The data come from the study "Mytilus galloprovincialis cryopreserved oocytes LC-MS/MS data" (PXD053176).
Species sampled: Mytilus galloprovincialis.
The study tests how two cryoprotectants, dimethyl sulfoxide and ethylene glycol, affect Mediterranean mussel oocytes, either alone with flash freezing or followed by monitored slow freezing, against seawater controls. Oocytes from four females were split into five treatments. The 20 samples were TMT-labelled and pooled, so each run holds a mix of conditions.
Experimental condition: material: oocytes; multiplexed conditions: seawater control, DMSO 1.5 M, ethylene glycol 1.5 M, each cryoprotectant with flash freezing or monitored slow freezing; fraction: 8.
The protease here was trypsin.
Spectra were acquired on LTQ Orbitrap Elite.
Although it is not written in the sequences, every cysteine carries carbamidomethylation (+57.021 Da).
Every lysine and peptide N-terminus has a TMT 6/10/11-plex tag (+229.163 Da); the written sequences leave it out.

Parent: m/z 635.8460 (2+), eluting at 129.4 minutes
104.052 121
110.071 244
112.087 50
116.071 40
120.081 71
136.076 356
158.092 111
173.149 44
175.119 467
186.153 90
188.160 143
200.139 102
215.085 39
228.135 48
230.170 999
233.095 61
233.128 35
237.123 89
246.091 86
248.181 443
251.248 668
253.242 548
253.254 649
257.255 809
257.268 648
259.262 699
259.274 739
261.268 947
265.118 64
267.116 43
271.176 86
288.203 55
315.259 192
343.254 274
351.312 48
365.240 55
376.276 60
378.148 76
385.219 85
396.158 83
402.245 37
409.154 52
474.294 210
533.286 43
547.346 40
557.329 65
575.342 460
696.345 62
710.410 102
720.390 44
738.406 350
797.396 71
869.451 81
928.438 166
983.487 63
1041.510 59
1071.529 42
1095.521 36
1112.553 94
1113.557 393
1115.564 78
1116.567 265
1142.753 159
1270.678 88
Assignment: LMTYMNLR
Chance of being right: 0.99
Chemical formula: C53[13C]4H96N13[15N]O14S2; Calculated mass: 1269.6776 Da; Precursor mass error: -0.2 ppm; Backbone bonds with an ion: 7 of 7; Source protein: Ferritin (MGAL_10B013993, A0A8B6GD66); Position in protein: 104-111; Species: Mytilus galloprovincialis; Observed mass: 1269.677 Da; Order not fixed by the main ion series: none
Peak labels: imm M 104.05; imm R-NH3 112.09; imm Y 136.08; y1-NH3+ 158.09; y1+ 175.12; whole tag 230.17; y2-NH3+ 271.18; y2+ 288.20; a1+ 315.26; b1+ 343.25; int. MTY-H2O 378.15; y3-NH3+ 385.22; int. MTY 396.16; y3+ 402.25; int. YMN 409.15; b2+ 474.29; y4+ 533.29; a3+ 547.35; b3-H2O+ 557.33; b3+ 575.34; y5+ 696.35; a4+ 710.41; b4-H2O+ 720.39; b4+ 738.41; y6+ 797.40; b5+ 869.45; y7+ 928.44; b6+ 983.49; precursor+ 1270.68